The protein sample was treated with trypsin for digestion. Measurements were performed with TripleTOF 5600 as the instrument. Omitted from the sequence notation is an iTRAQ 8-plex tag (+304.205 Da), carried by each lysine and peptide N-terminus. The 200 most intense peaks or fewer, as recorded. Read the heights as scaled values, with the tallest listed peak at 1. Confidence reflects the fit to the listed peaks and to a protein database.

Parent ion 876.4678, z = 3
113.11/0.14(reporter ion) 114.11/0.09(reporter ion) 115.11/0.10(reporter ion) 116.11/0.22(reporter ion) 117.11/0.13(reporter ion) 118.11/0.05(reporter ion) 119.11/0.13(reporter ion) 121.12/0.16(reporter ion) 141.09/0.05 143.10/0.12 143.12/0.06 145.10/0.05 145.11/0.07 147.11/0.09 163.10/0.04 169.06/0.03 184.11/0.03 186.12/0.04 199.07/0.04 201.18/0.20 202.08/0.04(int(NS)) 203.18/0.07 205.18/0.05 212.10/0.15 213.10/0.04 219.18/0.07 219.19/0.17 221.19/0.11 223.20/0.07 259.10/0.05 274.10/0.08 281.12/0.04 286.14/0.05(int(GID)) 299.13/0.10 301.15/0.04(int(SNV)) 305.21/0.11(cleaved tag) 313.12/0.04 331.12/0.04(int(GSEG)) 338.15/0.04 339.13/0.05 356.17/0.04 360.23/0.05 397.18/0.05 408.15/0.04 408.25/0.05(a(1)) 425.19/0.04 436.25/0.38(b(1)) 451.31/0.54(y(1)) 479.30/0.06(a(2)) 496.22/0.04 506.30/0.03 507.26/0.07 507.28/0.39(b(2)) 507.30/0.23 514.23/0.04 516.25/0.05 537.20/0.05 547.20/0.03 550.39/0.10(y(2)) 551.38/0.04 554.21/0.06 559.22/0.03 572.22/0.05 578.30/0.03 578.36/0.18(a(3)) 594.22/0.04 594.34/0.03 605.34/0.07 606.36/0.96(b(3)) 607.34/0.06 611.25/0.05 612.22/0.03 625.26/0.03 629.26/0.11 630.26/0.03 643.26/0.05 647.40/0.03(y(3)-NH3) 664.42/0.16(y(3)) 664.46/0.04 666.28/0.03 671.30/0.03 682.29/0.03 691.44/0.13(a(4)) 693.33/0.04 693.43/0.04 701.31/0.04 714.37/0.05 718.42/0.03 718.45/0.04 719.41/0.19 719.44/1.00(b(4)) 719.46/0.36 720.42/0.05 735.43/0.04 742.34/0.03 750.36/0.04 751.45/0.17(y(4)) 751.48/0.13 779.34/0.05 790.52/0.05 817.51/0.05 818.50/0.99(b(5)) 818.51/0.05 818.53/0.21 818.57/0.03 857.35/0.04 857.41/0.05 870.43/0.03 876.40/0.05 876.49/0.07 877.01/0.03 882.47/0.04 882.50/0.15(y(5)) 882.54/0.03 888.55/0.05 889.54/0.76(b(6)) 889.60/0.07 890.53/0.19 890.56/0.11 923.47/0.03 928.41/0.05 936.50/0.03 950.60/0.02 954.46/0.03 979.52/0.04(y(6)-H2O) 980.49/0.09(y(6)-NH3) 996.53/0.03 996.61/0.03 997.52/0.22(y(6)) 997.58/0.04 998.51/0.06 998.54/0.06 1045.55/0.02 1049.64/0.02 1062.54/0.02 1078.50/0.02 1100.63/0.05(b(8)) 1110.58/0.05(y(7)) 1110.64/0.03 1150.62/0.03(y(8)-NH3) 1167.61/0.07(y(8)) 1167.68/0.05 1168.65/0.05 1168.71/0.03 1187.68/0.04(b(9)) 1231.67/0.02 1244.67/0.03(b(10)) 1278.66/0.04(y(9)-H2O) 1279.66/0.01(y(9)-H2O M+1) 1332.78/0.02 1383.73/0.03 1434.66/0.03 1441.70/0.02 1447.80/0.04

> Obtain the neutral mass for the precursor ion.
2626.382 Da, found by subtracting 1.00728 from the m/z and multiplying the difference by 3.

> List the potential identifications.
1) MAVLVAPNSGSEGIDMSNVK | confident, 99%

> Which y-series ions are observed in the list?
y1, y2, y3, y4, y5, y6, y7 and y8.

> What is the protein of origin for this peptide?
Flagellin (TEU_11635, A0A097QWQ2), residues 76 to 95.

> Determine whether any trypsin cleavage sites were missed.
Zero missed sites.

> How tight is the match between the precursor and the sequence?
Theory gives m/z 876.4713; the error is then -4.0 ppm.